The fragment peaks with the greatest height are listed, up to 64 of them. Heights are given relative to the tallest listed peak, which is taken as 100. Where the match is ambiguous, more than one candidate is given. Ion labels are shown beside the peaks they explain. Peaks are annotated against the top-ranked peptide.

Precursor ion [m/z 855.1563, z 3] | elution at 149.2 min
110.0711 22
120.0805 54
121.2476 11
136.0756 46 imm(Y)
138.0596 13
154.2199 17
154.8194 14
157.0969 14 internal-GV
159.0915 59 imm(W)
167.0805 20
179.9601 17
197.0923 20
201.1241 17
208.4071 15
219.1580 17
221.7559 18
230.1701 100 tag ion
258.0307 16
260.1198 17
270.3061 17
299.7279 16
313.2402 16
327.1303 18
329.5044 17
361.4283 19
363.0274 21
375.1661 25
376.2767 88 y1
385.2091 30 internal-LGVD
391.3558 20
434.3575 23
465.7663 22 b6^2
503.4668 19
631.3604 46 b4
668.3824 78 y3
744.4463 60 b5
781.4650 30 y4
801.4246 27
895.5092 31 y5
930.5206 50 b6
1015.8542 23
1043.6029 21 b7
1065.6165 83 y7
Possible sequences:
#1 K[+229.1629]GTDLWLGVDALGLNIYEK[+229.1629], 95%
Mods: a TMT 6/10/11-plex tag on K1 and a TMT 6/10/11-plex tag on K19 | Molecular formula: C113[13C]8H193N25[15N]2O33 | Bond coverage: 9 of 18 | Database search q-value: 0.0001 | Taxon: Felis catus | Observed mass: 2562.447 Da

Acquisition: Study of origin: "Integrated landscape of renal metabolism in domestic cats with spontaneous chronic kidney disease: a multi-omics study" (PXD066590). The material is from Felis catus. Conditions of this sample: material: kidney medulla. enzyme=trypsin. The experiment used Orbitrap Fusion Lumos as its mass spectrometer.